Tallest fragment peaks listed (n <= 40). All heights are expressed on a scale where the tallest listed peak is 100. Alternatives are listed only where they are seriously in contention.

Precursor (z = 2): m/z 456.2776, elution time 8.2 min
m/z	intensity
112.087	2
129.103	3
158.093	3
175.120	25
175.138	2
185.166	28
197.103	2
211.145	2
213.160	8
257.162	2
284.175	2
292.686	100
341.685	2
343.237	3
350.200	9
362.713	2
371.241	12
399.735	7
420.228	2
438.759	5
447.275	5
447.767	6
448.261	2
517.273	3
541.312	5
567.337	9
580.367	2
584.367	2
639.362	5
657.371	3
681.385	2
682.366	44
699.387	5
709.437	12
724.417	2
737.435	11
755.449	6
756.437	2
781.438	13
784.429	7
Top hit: LVDGRPVR - 0.99
Modified residues: none; Formula: C39H70N14O11; Calculated mass: 910.5348 Da; Intensity explained: 86%; Bond coverage: 5 of 7; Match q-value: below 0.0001; Taxon: Nitratidesulfovibrio vulgaris
Interpreted peaks: 175.12 (y1), 371.24 (y3), 584.37 (y5), 292.69 (y5++), 699.39 (y6), 350.20 (y6++), 399.74 (y7++), 213.16 (b2), 541.31 (b5), 737.44 (b7), 158.09 (y1-NH3), 257.16 (y2-NH3), 567.34 (y5-NH3), 284.18 (y5-NH3++), 681.39 (y6-H2O), 682.37 (y6-NH3), 341.69 (y6-NH3++), 781.44 (y7-NH3), 185.17 (a2), 709.44 (a7), 447.28 (prec-H2O++), 447.77 (prec-NH3++), 112.09 (immonium R-NH3)

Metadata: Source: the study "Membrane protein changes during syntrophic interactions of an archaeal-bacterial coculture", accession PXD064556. Species in the dataset: Nitratidesulfovibrio vulgaris str. Hildenborough and Methanococcus maripaludis S2. Conditions of this sample: material: whole cells; medium: CCMA medium, anaerobic, 37 °C; time: stationary phase. Digest: trypsin. Spectra were recorded on Orbitrap Exploris 480 using HCD fragmentation.